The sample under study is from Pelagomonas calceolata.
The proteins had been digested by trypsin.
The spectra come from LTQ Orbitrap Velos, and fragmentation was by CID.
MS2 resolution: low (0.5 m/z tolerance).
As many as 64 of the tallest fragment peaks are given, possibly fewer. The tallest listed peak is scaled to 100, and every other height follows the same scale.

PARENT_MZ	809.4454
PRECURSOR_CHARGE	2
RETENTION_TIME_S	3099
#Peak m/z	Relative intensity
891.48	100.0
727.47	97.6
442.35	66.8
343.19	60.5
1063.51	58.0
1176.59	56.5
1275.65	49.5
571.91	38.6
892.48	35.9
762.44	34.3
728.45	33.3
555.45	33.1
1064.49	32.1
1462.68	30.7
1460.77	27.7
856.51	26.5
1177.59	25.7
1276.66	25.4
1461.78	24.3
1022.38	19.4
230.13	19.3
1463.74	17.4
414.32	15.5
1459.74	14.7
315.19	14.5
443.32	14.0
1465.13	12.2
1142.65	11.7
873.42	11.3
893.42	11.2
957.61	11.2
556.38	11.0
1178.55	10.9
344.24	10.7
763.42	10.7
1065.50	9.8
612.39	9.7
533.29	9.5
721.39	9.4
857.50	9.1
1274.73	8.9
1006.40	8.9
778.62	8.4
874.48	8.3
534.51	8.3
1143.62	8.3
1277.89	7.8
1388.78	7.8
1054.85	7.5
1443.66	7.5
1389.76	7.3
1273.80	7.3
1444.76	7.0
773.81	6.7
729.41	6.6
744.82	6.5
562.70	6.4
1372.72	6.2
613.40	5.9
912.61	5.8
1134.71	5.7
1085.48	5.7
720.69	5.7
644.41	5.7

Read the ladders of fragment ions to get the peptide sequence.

The precursor ion (m/z 809.4454, charge 2+) has a neutral mass of 1616.876 Da.

y series, read from the C-terminus, beginning at water plus a proton (19.018):
y? 533.29: +514.27 = an unassigned stretch
y? 762.44: +229.15 = possibly D + N, or Q + T
y? 891.48: +129.04 = E
y? 1006.40: +114.92 = D
y? 1063.51: +57.11 = G
y? 1176.59: +113.08 = L/I
y? 1275.65: +99.06 = V
Between the last y ion and the whole peptide (MH+): 342.23 = L/I with the terminal +229.16

b-ion ladder, read starting at the N-terminus, from a single proton (1.007):
b1 343.19: +342.18 = L/I with the terminal +229.16
b2 442.35: +99.16 = V
b3 555.45: +113.10 = L/I
b4 612.39: +56.94 = G
b5 727.47: +115.08 = D
b6 856.51: +129.04 = E
b7 957.61: +101.10 = T
b8 1085.48: +127.87 = Q
b9 1142.65: +57.17 = G
b10 1273.80: +131.15 = M
b11 1372.72: +98.92 = V
b12 1443.66: +70.94 = A
From the last b ion to the whole peptide (MH+, less water): 156.21 = R

Peptide: (tmt)-LVLGDETQGMVAR | calculated mass: 1616.876 Da. The mass differences alone cannot distinguish L from I.

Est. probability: 0.99
Peak labels:
315.19 → a1
343.19 → b1
414.32 → a2
442.35 → b2
443.32 → b2 M+1
533.29 → y5
555.45 → b3
556.38 → b3 M+1
612.39 → b4
644.41 → y6-NH3
727.47 → b5
728.45 → b5 M+1
762.44 → y7
763.42 → y7 M+1
856.51 → b6
857.50 → b6 M+1
873.42 → y8-H2O
891.48 → y8
892.48 → y8 M+1
957.61 → b7
1006.40 → y9
1063.51 → y10
1064.49 → y10 M+1
1085.48 → b8
1142.65 → b9
1143.62 → b9 M+1
1176.59 → y11
1177.59 → y11 M+1
1273.80 → b10
1275.65 → y12
1276.66 → y12 M+1
1372.72 → b11
1443.66 → b12
1444.76 → b12 M+1